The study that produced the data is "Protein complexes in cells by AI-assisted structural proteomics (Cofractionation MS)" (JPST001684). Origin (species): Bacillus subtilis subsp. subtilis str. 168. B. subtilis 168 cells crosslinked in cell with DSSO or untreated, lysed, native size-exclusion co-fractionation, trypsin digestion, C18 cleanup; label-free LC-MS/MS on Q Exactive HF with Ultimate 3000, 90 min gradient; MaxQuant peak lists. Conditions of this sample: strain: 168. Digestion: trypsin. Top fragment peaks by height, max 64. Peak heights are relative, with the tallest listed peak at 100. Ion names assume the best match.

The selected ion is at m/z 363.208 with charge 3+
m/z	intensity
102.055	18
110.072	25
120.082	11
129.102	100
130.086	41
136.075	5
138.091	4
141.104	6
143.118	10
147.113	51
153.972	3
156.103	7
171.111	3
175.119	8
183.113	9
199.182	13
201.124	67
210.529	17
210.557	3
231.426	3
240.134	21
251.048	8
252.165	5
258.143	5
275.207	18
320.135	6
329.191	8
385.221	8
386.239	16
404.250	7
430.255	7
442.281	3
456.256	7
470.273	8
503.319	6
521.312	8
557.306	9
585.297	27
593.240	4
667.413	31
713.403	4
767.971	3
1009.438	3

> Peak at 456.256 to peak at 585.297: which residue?
The gap is 129.041, which matches glutamate (E), residue mass 129.043.

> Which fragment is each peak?
147.113: y1 +K
275.207: y2 +K
404.250: y3 +E
503.319: y4 +V
252.165: y4(2+)
430.255: y7(2+) +RAE
385.221: b3 +DIR
456.256: b4 +A
585.297: b5 +E
129.102: y1-18
130.086: y1-17
386.239: y3-18
201.124: a2
557.306: a5
240.134: internal EK-18
258.143: internal EK
470.273: internal IRAE
102.055: imm E

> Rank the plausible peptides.
1) DIRAEVEKK 0.99

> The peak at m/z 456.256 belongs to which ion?
m/z 456.256 corresponds to b4, i.e. the first 4 residues (DIRA), charge 1+.

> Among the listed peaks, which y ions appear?
y1, y2, y3, y4 and y7.